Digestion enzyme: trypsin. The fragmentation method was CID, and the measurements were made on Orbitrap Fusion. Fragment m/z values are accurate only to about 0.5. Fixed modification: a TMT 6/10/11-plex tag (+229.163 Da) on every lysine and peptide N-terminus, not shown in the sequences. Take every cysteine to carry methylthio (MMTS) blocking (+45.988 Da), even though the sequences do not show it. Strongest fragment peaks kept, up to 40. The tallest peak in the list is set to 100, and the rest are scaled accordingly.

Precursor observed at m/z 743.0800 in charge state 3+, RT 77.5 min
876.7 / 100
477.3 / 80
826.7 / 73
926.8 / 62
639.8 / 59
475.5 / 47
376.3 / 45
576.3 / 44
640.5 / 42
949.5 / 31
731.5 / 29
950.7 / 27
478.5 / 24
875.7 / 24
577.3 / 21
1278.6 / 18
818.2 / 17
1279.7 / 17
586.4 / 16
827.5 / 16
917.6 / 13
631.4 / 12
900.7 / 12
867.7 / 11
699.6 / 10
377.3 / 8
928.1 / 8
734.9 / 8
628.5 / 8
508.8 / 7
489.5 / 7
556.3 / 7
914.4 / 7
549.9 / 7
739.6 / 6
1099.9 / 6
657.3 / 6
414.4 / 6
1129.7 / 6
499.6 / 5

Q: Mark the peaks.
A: y1+ +K = 376.3; y2+ +T = 477.3; y3+ +V = 576.3; y6+ +PLY = 949.5; y6++ = 475.5; y7++ +C = 549.9; y9++ +TN = 657.3; b2+ +AI = 414.4; b4+ +TI = 628.5; b5+ +A = 699.6; b7+ +SQ = 914.4; b9+ +TN = 1129.7; b10+ +C = 1278.6; b10++ = 639.8; b13++ +PLY = 826.7; b14++ +V = 875.7; b15++ +T = 926.8; b8-H2O++ = 499.6; b9-H2O++ = 556.3; b15-H2O++ = 917.6; y1+ iso1 = 377.3; y3+ iso1 = 577.3; b10+ iso1 = 1279.7

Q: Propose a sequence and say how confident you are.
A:
1. AITIASQTNCPLYVTK, 99%

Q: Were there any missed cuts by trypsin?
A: Zero.